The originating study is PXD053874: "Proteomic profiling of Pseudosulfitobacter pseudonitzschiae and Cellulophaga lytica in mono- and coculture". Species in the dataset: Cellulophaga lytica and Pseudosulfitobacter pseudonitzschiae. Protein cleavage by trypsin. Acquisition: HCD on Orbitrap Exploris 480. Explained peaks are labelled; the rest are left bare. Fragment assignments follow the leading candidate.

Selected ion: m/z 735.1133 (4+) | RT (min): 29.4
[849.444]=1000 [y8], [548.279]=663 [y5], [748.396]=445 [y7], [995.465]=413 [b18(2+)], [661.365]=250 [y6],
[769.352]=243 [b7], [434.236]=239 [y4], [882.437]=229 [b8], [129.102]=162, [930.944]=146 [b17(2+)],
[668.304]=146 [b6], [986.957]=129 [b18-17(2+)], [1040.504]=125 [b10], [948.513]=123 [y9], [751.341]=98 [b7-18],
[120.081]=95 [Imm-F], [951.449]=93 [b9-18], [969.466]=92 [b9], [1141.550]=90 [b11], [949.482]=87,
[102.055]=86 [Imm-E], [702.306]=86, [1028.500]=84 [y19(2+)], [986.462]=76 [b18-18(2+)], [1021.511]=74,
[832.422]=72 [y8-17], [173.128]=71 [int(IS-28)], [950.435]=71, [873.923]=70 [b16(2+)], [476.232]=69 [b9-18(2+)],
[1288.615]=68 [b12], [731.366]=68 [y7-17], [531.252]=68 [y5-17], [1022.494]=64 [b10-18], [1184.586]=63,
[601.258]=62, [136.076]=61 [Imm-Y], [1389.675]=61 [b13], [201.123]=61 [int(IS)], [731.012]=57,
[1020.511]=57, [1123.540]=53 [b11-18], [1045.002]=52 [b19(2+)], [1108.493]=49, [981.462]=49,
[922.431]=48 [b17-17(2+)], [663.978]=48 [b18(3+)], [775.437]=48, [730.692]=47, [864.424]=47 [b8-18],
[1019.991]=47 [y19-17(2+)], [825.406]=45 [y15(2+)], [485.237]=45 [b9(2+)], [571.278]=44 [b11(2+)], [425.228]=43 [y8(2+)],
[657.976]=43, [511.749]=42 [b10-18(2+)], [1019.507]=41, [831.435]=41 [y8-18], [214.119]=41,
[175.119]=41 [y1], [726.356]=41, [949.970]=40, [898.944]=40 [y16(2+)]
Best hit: KGDFGYTISATFTKNDNEVTSLNGTTR
Probability correct: 0.99
Chemical formula: C126H197N35O46 | Error: +3.0 ppm | Explained intensity: 85% | Bond coverage: 17 of 26 | Organism: Cellulophaga lytica | Precursor neutral mass: 2936.424 Da